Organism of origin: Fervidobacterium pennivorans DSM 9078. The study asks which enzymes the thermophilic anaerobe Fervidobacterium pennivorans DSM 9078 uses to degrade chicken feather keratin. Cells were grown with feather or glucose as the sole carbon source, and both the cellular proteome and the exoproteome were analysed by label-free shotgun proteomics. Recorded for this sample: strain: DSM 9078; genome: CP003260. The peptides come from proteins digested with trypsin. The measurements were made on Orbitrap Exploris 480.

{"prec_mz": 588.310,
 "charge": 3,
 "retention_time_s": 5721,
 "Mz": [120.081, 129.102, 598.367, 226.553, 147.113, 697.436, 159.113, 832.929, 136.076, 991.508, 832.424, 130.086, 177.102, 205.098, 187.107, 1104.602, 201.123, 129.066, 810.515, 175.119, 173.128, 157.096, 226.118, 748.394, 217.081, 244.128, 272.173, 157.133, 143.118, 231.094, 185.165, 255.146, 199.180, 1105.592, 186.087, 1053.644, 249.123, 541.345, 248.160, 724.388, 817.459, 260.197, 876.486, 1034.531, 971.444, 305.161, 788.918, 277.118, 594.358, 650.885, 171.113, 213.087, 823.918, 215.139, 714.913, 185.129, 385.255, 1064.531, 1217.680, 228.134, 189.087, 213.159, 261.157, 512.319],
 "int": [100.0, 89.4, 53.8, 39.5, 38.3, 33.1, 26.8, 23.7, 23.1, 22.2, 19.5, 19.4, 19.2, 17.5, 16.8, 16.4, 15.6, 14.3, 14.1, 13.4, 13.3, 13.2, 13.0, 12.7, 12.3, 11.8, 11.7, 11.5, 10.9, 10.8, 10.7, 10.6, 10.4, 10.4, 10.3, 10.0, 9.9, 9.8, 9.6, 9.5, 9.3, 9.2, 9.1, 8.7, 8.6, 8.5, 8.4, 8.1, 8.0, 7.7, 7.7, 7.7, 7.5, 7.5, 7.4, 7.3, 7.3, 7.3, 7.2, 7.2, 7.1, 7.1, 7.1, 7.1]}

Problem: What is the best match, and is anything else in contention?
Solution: VSETELLDKVEEMIK (99%)

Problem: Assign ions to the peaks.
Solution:
129.102: y1-H2O
130.086: y1-NH3
147.113: y1
159.113: a2
187.107: b2
260.197: y2
724.388: y12^2
748.394: y6
823.918: y14-NH3^2
832.424: y14^2
832.929: y14^2 iso1
876.486: y7
991.508: y8
1104.602: y9
1217.680: y10
Likely co-fragmented peptide: GAGFEFVDKIVGGVIPR (3+, m/z 587.66): b2 129.066, y1 175.119, b3 186.087, y2 272.173, y3 385.255, y5 541.345, y6 598.367, y7 697.436, y8 810.515, y10 1053.644